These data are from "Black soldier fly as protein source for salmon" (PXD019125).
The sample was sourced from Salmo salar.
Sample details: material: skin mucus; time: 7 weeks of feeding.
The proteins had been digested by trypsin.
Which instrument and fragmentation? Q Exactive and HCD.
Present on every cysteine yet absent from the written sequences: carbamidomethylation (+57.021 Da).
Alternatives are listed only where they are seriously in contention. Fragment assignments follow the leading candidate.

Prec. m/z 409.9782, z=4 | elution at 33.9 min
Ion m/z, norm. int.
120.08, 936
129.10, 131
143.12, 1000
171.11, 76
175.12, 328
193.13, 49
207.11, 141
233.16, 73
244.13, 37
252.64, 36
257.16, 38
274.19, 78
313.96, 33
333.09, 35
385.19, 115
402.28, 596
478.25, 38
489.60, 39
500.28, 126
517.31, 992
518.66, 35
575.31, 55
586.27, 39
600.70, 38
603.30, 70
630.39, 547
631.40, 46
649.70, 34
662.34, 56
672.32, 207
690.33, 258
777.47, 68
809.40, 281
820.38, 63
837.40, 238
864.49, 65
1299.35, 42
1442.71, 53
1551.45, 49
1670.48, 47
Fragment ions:
175.12  y(1)
274.19  y(2)
402.28  y(3)
517.31  y(4)
630.39  y(5)
777.47  y(6)
864.49  y(7)
489.60  y(12)³⁺
171.11  b(2)
193.13  y(3)-NH3²⁺
500.28  y(4)-NH3
143.12  a(2)
257.16  a(3)
244.13  internal DK
385.19  internal NNR
120.08  immonium F
Suggested sequence: GLNNRFASFIDKVR [0.99]
PTMs: none; Chemical formula: C73H117N23O20; Mass error: -0.5 ppm; Bonds covered: 8 of 13; Observed mass: 1635.884 Da